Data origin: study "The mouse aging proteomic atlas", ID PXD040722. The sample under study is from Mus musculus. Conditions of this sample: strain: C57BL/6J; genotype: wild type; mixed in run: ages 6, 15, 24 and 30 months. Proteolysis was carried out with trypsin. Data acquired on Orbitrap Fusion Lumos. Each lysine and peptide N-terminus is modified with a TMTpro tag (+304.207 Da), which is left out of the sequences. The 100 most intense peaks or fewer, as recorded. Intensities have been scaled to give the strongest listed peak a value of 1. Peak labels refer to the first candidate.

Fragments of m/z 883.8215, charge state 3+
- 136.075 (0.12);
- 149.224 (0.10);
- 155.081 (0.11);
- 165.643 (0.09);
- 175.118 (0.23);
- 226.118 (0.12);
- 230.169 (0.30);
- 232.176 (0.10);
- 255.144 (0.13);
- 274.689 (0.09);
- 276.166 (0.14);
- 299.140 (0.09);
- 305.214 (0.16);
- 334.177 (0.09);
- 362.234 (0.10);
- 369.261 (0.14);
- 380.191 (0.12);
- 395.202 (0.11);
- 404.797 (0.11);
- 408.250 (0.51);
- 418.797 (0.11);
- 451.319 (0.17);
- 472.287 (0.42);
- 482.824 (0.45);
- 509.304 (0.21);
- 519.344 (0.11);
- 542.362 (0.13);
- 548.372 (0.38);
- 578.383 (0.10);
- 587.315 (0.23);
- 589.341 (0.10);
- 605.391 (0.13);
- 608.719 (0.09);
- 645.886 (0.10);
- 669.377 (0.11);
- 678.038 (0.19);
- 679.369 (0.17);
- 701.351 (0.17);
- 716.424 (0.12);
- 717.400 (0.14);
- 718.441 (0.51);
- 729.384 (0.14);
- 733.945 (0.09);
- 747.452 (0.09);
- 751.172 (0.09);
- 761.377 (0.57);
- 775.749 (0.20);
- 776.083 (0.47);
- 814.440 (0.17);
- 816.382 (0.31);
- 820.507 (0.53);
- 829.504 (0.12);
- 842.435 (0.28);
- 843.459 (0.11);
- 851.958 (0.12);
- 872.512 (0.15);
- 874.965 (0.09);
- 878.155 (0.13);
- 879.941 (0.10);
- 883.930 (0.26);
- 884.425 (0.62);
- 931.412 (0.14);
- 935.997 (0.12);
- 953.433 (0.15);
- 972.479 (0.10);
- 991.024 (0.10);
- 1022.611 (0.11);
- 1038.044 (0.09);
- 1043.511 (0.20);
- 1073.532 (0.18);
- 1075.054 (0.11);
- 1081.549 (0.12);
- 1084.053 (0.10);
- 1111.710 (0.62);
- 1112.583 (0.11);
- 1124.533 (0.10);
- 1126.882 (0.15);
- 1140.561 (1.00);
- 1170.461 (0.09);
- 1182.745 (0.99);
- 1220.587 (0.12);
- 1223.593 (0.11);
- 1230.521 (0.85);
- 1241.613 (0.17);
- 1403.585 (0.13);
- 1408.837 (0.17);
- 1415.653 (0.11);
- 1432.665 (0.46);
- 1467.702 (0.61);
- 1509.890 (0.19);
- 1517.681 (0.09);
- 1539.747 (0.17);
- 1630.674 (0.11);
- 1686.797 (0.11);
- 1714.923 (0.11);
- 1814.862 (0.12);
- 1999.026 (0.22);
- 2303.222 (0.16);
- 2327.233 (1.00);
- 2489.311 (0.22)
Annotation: y11 (1140.56); b5 (1182.75); b4 (1111.71); y14 (1467.70); y7 (761.38); b3^2+ (482.82); y1 (175.12); y10 (1043.51); b8 (1509.89); b7 (1408.84); y12 (1241.61); intact tag (305.21); b1^2+ (369.26); y2 (276.17); int. PGPQ (380.19); b2^2+ (418.80); y12-H2O (1223.59)
Potential peptides:
#1 KVQFAPETPGPQPSAETTR (almost certain, 99%)
Monoisotopic mass: 2648.4419 Da | Precursor mass error: +0.3 ppm | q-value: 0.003 | From protein: Beta-arrestin-2 (Arrb2, Q91YI4) | Protein positions: 171-189 | Taxon: Mus musculus | Residues the ladder does not order: P6-E7, G10-Q12, P13-T17